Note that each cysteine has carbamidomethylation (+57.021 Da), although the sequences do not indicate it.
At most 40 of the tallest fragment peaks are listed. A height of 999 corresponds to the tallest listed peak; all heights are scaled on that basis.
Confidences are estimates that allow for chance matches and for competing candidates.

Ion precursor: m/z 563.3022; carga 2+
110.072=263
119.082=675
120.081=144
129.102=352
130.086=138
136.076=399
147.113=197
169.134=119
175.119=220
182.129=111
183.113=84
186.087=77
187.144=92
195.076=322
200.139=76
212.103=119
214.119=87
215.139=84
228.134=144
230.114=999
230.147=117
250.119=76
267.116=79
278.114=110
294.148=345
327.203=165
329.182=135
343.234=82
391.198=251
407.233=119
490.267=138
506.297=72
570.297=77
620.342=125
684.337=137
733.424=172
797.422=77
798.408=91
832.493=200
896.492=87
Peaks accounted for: 129.10 (y1-18), 130.09 (y1-17), 136.08 (Y immonium), 147.11 (y1), 212.10 (b2-18), 230.11 (b2), 294.15 (y2), 327.20 (int(VIN)), 329.18 (b3), 343.23 (y3-64), 391.20 (int(INY)), 407.23 (y3), 490.27 (int(VINY)), 506.30 (y4-64), 570.30 (y4), 620.34 (y5-64), 684.34 (y5), 733.42 (y6-64), 797.42 (y6), 832.49 (y7-64), 896.49 (y7)
Top candidate: TQVINYIM[+15.9949]K
ID confidence: very high, 99%
Could also be: none
Modified residues: oxidation on M8
Calculated mass: 1124.5900 Da
Mass error: -0.1 ppm
Matched intensity: 60%
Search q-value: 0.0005
Source protein: Mitochondrial import inner membrane translocase subunit Tim23 (LOC118277530, A0A2H1WWZ9)
Protein positions: 99-107
Protein's organism: Spodoptera frugiperda
Precursor neutral mass: 1124.590 Da
Order not shown by the fragments: T1-Q2

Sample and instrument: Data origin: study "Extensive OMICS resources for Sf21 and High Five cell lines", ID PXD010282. Species listed for the study: Spodoptera frugiperda and Trichoplusia ni. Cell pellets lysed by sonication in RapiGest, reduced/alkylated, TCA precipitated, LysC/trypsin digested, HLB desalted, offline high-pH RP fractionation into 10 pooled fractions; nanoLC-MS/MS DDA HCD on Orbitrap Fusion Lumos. Recorded for this sample: strain: Sf21; material: cells; extract: tryptic peptides, high pH reversed-phase prefractionated; method: MaxQuant Andromeda peak list, HCD FTMS. enzyme=trypsin. Charge deconvolution was applied to those fragments whose charge was readable.